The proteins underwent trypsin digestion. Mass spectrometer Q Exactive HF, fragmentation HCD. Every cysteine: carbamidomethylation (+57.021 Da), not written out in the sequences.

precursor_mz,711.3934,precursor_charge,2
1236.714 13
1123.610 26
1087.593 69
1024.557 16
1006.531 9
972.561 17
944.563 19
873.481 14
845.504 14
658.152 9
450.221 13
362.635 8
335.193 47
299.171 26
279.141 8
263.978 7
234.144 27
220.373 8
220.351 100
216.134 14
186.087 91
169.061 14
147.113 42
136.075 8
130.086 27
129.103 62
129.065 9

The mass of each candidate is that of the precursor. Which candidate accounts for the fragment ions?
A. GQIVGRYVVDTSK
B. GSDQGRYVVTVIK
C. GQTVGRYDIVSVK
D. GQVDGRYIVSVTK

It is A, GQIVGRYVVDTSK.

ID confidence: 0.99
Marked peaks:
  129.103 y1-H2O
  130.086 y1-NH3
  136.075 Y immonium
  147.113 y1
  169.061 b2-NH3
  186.087 b2
  216.134 y2-H2O
  234.144 y2
  299.171 b3
  335.193 y3
  450.221 y4
  944.563 a9
  972.561 b9
  1006.531 y9-H2O
  1087.593 b10
  1123.610 y10